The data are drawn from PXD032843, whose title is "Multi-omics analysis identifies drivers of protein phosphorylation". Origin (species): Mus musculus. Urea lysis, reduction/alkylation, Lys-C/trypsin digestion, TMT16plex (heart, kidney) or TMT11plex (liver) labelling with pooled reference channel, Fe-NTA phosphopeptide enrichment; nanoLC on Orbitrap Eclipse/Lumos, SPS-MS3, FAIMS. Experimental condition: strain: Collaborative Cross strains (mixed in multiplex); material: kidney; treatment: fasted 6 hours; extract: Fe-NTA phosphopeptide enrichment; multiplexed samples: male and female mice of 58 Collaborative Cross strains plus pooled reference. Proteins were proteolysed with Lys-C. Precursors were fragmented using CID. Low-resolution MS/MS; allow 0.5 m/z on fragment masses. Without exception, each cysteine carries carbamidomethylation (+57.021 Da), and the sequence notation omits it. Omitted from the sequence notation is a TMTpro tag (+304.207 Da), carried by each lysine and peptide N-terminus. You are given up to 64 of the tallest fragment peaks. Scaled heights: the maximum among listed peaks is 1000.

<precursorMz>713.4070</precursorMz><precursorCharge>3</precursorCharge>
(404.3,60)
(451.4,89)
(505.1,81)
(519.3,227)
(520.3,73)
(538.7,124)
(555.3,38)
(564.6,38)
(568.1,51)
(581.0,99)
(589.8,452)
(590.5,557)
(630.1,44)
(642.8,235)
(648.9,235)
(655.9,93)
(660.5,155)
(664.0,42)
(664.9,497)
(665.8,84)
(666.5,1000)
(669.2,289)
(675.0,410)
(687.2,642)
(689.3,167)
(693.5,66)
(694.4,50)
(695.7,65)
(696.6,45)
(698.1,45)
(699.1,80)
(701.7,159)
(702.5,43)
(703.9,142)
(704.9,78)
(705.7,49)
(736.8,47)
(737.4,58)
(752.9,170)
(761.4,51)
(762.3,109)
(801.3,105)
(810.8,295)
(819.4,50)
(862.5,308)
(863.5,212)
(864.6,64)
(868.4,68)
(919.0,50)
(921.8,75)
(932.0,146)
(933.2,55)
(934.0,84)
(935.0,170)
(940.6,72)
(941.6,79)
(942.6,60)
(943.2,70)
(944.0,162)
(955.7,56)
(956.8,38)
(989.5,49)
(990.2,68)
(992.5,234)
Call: VDGKTS(ph)PVQSK [95%]
Mods: phosphorylation on S6; Molecular formula: C72[13C]21H160N17[15N]6O30P; Monoisotopic mass: 2137.1966 Da; Error: +1.2 ppm; Explained intensity: 36%; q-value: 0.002; Organism: Mus musculus; Observed mass: 2137.199 Da; Cleavage: one end was not made by the enzyme
Peak assignments: 666.5 [y(3)]; 687.2 [b(7) 2+]; 589.8 [b(6)-H3PO4 2+]; 862.5 [y(5)]; 810.8 [y(9) 2+]; 519.3 [b(2)]; 863.5 [y(5) iso1]; 451.4 [y(1)]; 505.1 [b(4) 2+]; 520.3 [b(2) iso1]; 404.3 [b(1)]